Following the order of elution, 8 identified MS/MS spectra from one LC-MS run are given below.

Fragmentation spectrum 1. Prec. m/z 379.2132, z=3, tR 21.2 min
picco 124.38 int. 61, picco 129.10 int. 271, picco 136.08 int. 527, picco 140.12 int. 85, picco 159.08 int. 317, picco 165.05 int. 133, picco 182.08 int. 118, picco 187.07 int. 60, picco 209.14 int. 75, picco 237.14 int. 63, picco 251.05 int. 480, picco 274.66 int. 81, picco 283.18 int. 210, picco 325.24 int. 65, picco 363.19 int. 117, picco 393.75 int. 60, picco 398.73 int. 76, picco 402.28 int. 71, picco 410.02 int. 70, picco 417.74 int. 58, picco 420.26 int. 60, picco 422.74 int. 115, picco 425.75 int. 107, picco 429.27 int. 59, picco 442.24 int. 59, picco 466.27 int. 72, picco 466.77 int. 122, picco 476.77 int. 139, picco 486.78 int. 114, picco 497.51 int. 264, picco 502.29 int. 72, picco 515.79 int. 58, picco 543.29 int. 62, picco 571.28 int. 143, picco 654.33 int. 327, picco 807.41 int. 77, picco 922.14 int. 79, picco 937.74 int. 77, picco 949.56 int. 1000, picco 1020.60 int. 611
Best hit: DAVREVRKY - 0.99
Assigned peaks: 136.08 is Imm-Y, 159.08 is a2, 182.08 is y1, 187.07 is b2, 274.66 is y4-NH3++, 283.18 is y4++, 425.75 is y6++, 442.24 is b4, 466.27 is y3, 466.77 is y7-NH3++, 502.29 is y8-NH3++, 571.28 is b5, 949.56 is y7, 1020.60 is y8

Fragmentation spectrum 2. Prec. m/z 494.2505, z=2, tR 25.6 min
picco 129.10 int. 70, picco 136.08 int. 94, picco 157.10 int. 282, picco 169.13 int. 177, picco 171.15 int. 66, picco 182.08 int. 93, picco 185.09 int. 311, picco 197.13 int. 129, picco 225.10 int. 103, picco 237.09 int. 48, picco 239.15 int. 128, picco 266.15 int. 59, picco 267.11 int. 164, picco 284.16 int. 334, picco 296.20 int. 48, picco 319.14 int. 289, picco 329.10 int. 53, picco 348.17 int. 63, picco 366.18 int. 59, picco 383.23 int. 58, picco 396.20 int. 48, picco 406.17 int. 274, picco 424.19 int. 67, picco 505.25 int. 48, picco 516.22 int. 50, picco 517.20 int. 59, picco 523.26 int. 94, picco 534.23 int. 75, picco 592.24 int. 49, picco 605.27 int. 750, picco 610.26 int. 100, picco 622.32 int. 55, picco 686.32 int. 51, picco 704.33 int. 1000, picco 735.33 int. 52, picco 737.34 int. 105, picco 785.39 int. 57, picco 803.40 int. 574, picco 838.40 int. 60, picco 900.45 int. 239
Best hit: SPVVAQSHY - 0.99
Assigned peaks: 136.08 is Imm-Y, 157.10 is a2, 169.13 is int PV-CO, 182.08 is y1, 185.09 is b2, 197.13 is int PV, 225.10 is int SH, 266.15 is b3-H2O, 284.16 is b3, 296.20 is int PVV, 319.14 is y2, 383.23 is b4, 406.17 is y3, 424.19 is int AQSH, 516.22 is y4-H2O, 517.20 is y4-NH3, 534.23 is y4, 605.27 is y5, 686.32 is y6-H2O, 704.33 is y6, 785.39 is y7-H2O, 803.40 is y7, 900.45 is y8

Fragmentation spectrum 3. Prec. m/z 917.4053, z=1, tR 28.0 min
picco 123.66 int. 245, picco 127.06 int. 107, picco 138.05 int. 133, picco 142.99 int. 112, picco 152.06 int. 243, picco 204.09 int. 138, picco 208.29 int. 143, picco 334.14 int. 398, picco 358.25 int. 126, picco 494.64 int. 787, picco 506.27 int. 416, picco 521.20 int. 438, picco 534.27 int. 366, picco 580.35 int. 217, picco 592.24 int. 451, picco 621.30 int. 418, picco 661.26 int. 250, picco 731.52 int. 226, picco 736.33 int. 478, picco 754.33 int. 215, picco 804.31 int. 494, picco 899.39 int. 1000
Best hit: LPDAHSDY - 0.99
Assigned peaks: 506.27 is a5, 521.20 is y4, 534.27 is b5, 592.24 is y5, 621.30 is b6, 736.33 is b7, 804.31 is y7, 899.39 is prec-H2O

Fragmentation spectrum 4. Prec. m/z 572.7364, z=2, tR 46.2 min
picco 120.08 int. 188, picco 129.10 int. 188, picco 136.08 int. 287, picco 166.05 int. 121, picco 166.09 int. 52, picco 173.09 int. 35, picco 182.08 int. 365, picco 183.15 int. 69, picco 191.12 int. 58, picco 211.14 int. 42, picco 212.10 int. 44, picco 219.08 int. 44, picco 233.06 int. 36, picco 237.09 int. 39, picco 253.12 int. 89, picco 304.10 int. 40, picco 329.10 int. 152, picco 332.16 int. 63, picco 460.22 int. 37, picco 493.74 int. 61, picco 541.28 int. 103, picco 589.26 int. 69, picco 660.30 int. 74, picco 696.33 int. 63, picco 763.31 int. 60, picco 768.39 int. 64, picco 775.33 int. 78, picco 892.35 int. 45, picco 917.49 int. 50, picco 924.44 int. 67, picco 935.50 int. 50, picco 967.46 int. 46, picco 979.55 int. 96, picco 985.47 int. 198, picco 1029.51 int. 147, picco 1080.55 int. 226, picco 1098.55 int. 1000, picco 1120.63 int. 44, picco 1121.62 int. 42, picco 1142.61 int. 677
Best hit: M(ox)ALQEACEAY - 0.99
Assigned peaks: 136.08 is Imm-Y, 182.08 is y1, 219.08 is b2, 253.12 is y2, 304.10 is int EAC, 332.16 is b3, 460.22 is b4, 589.26 is b5, 660.30 is b6, 763.31 is b7, 892.35 is b8

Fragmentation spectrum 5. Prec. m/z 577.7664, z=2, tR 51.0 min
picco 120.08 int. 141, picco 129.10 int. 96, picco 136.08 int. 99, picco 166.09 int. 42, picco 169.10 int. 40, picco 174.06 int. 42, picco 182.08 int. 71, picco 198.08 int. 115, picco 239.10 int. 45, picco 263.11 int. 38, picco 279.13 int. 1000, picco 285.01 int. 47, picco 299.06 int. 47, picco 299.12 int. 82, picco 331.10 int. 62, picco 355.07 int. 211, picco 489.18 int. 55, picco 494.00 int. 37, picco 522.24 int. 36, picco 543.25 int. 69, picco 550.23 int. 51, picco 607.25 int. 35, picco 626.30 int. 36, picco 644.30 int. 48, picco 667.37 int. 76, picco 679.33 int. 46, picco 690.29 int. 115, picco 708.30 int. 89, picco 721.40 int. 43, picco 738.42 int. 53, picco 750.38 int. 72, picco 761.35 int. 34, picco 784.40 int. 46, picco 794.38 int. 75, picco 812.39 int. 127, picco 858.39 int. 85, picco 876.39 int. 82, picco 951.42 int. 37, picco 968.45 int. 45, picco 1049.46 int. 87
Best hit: M(ox)PTGFGTPAPY - 0.99
Assigned peaks: 120.08 is Imm-F, 136.08 is Imm-Y, 169.10 is int PA, 182.08 is y1, 279.13 is y2, 522.24 is a5, 543.25 is b6-CH4SO, 550.23 is b5, 607.25 is b6, 644.30 is b7-CH4SO, 690.29 is b7-H2O, 708.30 is b7, 812.39 is b9-CH4SO, 876.39 is b9

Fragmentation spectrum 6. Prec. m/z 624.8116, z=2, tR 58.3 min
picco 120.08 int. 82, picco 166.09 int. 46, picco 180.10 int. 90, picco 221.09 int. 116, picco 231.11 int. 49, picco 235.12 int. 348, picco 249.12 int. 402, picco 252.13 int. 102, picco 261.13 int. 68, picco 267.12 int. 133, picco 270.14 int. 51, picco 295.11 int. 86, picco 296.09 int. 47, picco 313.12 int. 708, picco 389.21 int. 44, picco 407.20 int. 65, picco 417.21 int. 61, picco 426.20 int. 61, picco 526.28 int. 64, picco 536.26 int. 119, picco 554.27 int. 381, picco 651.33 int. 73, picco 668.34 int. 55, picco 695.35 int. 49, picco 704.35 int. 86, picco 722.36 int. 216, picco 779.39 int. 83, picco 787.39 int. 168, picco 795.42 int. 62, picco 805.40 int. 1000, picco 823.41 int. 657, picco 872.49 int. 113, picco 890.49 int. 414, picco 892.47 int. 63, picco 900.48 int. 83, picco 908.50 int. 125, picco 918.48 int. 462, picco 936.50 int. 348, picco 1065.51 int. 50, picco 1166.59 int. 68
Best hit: HPTAFPATIM(ox)F - 0.99
Assigned peaks: 120.08 is Imm-F, 166.09 is y1, 235.12 is b2, 249.12 is y2-CH4SO, 252.13 is int PTA-H2O, 261.13 is int IM(ox), 270.14 is int PTA, 295.11 is y2-H2O, 313.12 is y2, 407.20 is b4, 417.21 is int PTAF, 426.20 is y3, 526.28 is a5, 536.26 is b5-H2O, 554.27 is b5, 651.33 is b6, 695.35 is y6, 704.35 is b7-H2O, 722.36 is b7, 795.42 is a8, 805.40 is b8-H2O, 823.41 is b8, 908.50 is a9, 918.48 is b9-H2O, 936.50 is b9, 1065.51 is b10-H2O

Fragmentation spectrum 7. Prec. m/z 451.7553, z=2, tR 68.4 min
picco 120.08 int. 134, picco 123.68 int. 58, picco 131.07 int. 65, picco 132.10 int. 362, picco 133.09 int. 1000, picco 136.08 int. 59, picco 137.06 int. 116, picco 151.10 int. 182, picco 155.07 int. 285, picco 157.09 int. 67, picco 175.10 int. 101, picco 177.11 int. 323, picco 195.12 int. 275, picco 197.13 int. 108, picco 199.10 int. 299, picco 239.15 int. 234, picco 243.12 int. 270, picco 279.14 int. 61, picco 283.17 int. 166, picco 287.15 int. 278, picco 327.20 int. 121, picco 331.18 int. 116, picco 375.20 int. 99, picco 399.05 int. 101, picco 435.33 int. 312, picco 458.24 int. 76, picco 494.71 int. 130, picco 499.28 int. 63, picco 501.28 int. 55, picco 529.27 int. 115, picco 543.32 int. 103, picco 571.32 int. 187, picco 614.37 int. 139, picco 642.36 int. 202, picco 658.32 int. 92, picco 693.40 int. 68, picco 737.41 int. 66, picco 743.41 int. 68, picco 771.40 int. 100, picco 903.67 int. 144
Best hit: PVGGFAELI - 0.90
Assigned peaks: 120.08 is Imm-F, 132.10 is y1, 197.13 is b2, 458.24 is b5, 501.28 is a6, 529.27 is b6, 658.32 is b7, 743.41 is a8, 771.40 is b8

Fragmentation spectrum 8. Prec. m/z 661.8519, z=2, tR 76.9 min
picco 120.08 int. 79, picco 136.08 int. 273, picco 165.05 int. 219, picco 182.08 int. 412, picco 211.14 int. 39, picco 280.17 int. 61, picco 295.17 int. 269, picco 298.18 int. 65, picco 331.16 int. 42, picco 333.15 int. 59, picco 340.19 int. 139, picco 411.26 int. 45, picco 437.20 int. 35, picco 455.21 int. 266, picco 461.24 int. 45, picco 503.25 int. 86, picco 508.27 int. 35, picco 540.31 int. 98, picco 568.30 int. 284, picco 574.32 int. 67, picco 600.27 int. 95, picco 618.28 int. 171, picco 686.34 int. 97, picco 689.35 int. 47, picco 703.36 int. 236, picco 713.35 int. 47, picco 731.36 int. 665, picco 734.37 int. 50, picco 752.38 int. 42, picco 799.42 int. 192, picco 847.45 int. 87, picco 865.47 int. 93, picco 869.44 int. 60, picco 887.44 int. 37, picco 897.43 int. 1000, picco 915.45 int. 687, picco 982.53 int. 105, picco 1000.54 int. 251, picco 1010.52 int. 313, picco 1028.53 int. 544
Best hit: YPLEDLPSLLY - 0.95
Assigned peaks: 136.08 is Imm-Y, 182.08 is y1, 211.14 is int PL, 280.17 is int LPS-H2O, 295.17 is y2, 298.18 is int LPS, 340.19 is int PLE, 411.26 is int LPSL, 455.21 is int PLED, 503.25 is b4, 568.30 is int PLEDL, 574.32 is y5-H2O, 600.27 is b5-H2O, 618.28 is b5, 703.36 is a6, 713.35 is b6-H2O, 731.36 is b6, 897.43 is b8-H2O, 915.45 is b8, 1000.54 is a9, 1010.52 is b9-H2O, 1028.53 is b9

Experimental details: The sample derives from Homo sapiens. The study identifies influenza B virus peptides presented by HLA-B*07:02, -B*08:01 and -B*35:01, using C1R B-lymphoblastoid cells transfected with each allele, infected with influenza B or left uninfected, and profiling HLA class I immunopeptidomes. This deposit holds the uninfected C1R.B*07:02 and C1R.B*35:01 samples, each split into 9 peptide fraction pools. The sample: strain: C1R.B*35:01; material: B-lymphoblastoid cells; genotype: transfected with HLA-B*35:01; treatment: uninfected; extract: HLA class I peptides immunopurified with W6/32 antibody; fraction: pool 8. The analysis was done without digesting the sample with a protease. The instrument was Q Exactive.